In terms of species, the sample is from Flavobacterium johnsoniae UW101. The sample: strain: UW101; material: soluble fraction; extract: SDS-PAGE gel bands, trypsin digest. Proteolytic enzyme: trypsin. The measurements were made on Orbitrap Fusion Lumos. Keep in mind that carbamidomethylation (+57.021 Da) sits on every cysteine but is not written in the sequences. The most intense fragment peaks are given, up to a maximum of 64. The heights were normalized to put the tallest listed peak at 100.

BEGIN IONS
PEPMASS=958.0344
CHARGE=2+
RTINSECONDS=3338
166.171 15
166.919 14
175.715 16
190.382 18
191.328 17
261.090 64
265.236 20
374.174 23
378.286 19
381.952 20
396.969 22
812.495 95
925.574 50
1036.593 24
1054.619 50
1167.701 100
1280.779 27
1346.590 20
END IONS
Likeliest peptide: MELFNLLELPVLAGISR (90%)
Mods: none; Chemical formula: C88H147N21O24S; Calculated monoisotopic mass: 1914.0649 Da; Precursor mass error: -5.5 ppm
Fragment ions: 261.090 b2, 374.174 b3, 812.495 y8, 925.574 y9, 1036.593 y10-H2O, 1054.619 y10, 1167.701 y11, 1280.779 y12